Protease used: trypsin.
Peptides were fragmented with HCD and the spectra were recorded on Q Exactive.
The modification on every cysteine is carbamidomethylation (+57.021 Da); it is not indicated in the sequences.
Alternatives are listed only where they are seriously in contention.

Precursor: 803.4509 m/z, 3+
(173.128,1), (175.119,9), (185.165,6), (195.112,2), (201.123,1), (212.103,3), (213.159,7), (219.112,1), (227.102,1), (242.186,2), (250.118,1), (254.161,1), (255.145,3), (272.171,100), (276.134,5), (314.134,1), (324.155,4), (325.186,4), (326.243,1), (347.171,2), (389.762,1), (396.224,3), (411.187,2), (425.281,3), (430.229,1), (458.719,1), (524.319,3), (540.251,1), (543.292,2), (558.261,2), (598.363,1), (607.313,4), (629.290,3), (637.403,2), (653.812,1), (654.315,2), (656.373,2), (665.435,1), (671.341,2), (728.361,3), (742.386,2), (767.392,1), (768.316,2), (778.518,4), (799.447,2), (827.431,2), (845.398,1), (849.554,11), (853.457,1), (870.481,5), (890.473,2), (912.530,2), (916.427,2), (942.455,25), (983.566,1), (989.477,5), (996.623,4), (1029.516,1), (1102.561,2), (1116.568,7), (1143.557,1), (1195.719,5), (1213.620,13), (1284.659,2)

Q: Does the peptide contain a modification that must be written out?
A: No.

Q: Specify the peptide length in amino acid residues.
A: The peptide has 22 residues.

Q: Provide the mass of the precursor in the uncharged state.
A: Taking the proton mass 1.00728 off the m/z and then multiplying by 3 gives 2407.331 Da.

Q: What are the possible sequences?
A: VLIKPNLAFQAPPESFAVVDPR
Estimated confidence: 99%
Runners-up: none found

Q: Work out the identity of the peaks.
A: y1 at 175.119, y2 at 272.171, y6 at 656.373, y8 at 890.473, y10 at 1116.568, y11 at 1213.620, y11^2+ at 607.313, y12 at 1284.659, b2 at 213.159, b3 at 326.243, b6 at 665.435, b7 at 778.518, b7^2+ at 389.762, b8 at 849.554, b8^2+ at 425.281, b9 at 996.623, b11 at 1195.719, b11^2+ at 598.363, y2-H2O at 254.161, y2-NH3 at 255.145, a2 at 185.165, int PP at 195.112, int PN at 212.103, int AF at 219.112, int PE at 227.102, int IK at 242.186, int FQ at 276.134, int PES at 314.134, int PPE at 324.155, int PNL at 325.186, int AFQ at 347.171, int PNLA at 396.224, int PPES at 411.187, int PNLAF at 543.292, int PPESFA at 629.290

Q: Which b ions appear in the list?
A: b2, b3, b6, b7, b8, b9 and b11.

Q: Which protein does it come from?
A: DUF362 domain-containing protein (Anamo_0102, I4BU17, Acetomicrobium mobile), residues 60 to 81.